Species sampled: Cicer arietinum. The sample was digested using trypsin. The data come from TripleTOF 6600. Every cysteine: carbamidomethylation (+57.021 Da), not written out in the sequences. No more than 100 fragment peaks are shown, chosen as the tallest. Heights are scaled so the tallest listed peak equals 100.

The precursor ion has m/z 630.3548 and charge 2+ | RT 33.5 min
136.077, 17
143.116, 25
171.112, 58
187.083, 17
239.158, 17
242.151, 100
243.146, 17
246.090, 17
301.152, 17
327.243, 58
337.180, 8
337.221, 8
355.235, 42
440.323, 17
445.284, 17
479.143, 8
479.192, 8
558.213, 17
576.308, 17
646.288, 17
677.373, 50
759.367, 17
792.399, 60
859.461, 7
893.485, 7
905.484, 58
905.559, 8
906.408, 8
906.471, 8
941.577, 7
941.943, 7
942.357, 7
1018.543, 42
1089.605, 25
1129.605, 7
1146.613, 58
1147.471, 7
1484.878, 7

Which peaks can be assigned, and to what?
143.116 is a2, 171.112 is b2, 242.151 is b3, 246.090 is MN internal, 327.243 is a4, 337.221 is b4-H2O, 355.235 is b4, 445.284 is y4, 576.308 is y5, 677.373 is y6, 792.399 is y7, 905.484 is y8, 1018.543 is y9, 1089.605 is y10, 1129.605 is y11-NH3, 1146.613 is y11

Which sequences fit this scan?
LGALLDTMNALK (prob. 0.99)

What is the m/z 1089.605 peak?
Identity of m/z 1089.605: y10 - the last 10 residues (ALLDTMNALK), charge 1+.

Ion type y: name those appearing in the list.
y4, y5, y6, y7, y8, y9, y10 and y11.

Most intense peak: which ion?
It is b3 at m/z 242.151: the first 3 residues (LGA), charge 1+.